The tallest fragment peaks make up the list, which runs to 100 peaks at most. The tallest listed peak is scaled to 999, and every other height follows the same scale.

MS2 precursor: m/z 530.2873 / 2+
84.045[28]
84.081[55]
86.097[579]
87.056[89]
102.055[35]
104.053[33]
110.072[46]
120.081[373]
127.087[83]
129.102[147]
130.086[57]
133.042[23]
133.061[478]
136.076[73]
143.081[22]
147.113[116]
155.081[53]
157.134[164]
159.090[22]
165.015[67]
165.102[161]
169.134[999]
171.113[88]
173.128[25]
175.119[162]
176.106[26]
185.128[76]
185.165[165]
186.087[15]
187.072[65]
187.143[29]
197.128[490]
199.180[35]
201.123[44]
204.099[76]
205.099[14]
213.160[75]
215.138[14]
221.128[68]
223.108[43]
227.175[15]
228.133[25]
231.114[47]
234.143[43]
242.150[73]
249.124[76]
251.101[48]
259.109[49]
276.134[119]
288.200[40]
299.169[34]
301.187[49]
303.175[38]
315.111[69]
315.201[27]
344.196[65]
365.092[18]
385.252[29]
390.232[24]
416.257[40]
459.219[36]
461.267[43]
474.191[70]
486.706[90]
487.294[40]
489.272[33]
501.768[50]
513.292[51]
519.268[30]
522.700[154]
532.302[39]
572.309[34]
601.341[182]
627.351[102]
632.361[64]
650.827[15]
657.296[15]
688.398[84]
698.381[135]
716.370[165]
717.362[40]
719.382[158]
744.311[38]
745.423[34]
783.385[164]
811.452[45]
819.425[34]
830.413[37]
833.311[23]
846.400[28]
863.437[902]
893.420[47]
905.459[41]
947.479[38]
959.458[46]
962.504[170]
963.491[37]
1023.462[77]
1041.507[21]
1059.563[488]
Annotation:
175.119 → y1 +R
303.175 → y2 +Q
416.257 → y3 +I
487.294 → y4 +A
601.341 → y5 +N
716.370 → y6 +D
863.437 → y7 +F
962.504 → y8 +V
197.128 → b2 +PV
344.196 → b3 +F
459.219 → b4 +D
846.400 → y7-NH3
169.134 → a2
1059.563 → parent
157.134 → AI-CO internal
185.128 → AI internal
186.087 → NA internal
242.150 → IQ internal
299.169 → NAI internal
84.045 → Imm-Q-NH3
86.097 → Imm-L/I
87.056 → Imm-N
120.081 → Imm-F
Sequences that fit:
- PVFDNAIQR (90%)
Modified residues: none
Molecular formula: C47H74N14O14
Monoisotopic mass: 1058.5509 Da
Intensity explained: 52%
Backbone bonds with an ion: 8 of 8
Cleavage: one end was not made by the enzyme

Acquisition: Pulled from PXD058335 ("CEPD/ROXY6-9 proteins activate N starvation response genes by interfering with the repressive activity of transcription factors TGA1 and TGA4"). Origin (species): Arabidopsis thaliana. Roots labeled with 150 µM biotin for 1 h; streptavidin bead enrichment of biotinylated proteins, SDS-PAGE in-gel trypsin digest, C18 StageTip cleanup; nanoLC-MS/MS on Q Exactive HF, DDA top10 HCD. Enzymatic digestion was performed using trypsin. Data were collected on Q Exactive HF. Fragment m/z values are singly charged equivalents where a charge could be assigned, and as recorded otherwise.